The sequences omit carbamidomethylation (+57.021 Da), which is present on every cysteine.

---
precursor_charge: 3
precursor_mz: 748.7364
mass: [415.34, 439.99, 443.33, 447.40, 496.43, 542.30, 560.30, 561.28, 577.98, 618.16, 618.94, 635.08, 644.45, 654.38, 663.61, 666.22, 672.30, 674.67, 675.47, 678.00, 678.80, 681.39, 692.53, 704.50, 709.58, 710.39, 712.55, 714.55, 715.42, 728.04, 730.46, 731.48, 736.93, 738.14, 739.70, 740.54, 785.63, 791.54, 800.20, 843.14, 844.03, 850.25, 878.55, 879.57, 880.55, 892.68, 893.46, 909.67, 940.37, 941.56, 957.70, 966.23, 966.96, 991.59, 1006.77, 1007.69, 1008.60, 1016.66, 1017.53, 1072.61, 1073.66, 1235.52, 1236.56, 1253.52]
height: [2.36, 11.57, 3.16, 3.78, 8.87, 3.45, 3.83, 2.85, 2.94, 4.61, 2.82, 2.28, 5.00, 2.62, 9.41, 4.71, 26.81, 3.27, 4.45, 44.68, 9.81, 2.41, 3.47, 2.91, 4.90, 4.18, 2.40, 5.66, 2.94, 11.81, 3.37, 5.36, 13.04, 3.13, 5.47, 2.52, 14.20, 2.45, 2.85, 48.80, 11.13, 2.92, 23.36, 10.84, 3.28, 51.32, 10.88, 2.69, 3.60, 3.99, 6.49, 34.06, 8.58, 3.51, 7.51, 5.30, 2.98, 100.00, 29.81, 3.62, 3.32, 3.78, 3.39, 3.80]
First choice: VLTFVDDEGNYIPHIIIASK
Confidence: 0.99
Mods: none | Molecular formula: C104H162N24O31 | Calculated monoisotopic mass: 2243.1838 Da | Error: +1.6 ppm | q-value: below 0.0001 | Measured neutral mass: 2243.187 Da | Order taken from the database: V1-L2, P13-H14, I15-K20
What each peak is:
y8(2+): 439.99
y9(2+): 496.43
b5-H2O: 542.30
b5: 560.30
y10(2+): 577.98
y11(2+): 635.08
y6: 644.45
y12(2+): 663.61
b6: 675.47
y18(3+): 678.00
y13(2+): 728.04
y14(2+): 785.63
y15(2+): 843.14
y8: 878.55
y8 M+1: 879.57
y16(2+): 892.68
y17(2+): 966.23
y9: 991.59
y18(2+): 1016.66
b11: 1253.52

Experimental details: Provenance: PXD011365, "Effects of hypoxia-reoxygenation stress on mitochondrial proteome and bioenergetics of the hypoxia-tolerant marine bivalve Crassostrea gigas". Organism of origin: Magallana gigas. The sample: material: gill mitochondria; extract: phosphoprotein-enriched mitochondrial proteins. Peptides were generated by digestion with trypsin. Low-resolution MS/MS; allow 0.5 m/z on fragment masses.